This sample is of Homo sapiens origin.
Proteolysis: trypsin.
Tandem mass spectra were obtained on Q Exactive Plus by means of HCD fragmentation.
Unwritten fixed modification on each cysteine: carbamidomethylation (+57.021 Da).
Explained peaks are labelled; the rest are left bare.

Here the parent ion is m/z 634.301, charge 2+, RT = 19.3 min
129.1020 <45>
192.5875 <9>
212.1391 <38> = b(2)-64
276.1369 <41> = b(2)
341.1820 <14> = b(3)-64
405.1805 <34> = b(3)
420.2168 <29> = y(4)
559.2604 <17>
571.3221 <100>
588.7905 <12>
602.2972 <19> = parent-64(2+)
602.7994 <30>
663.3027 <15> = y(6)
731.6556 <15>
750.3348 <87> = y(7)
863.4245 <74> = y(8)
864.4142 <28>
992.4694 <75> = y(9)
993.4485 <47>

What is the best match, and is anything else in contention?
M[Oxidation]KELSQDSTGR
Conf.: secure, 99%

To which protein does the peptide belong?
Spermine synthase (SMS, P52788), residues 97 to 107.

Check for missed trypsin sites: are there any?
The enzyme failed to cut after K2, giving a count of 1.

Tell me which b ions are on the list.
b2 and b3.